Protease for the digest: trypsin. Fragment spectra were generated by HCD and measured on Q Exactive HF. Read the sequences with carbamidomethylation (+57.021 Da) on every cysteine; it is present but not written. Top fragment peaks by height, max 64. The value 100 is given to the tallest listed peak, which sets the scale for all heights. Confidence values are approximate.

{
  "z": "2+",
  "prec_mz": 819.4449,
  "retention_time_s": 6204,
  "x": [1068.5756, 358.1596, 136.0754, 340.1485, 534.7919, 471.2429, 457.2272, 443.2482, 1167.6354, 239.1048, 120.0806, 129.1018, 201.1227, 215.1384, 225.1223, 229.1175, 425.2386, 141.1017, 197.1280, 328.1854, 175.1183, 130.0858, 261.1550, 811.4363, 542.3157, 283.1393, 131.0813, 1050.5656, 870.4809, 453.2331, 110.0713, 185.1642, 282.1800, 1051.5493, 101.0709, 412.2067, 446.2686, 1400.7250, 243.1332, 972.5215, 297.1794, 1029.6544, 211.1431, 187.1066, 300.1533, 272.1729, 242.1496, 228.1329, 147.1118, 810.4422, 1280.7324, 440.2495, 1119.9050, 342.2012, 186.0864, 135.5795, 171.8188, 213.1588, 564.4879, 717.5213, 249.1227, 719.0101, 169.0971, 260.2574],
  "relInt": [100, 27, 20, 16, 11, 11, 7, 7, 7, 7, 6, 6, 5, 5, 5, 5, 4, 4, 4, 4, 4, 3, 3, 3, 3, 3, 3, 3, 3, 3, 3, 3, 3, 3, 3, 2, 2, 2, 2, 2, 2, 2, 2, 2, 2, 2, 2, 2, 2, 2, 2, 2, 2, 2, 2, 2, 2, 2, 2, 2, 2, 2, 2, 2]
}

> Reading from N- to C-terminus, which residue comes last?
Arginine (R)

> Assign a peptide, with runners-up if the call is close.
#1 ELDLVPTSSHLSLAR (firm, 99%)

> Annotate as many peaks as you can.
110.07,immonium H
175.12,y1
185.16,int LV-CO
197.13,int VP
201.12,int LS
213.16,int LV
215.14,a2
225.12,b2-H2O
229.12,int LD
243.13,b2
328.19,int DLV
340.15,b3-H2O
342.20,int LDL
358.16,b3
425.24,int DLVP
443.25,a4
446.27,y4
453.23,b4-H2O
471.24,b4
534.79,y10 2+
810.44,parent-H2O 2+
870.48,y8
1050.57,y10-H2O
1051.55,y10-NH3
1068.58,y10
1167.64,y11
1280.73,y12

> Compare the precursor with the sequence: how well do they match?
The calculated m/z equals 819.4465; accordingly, the error equals -1.9 ppm.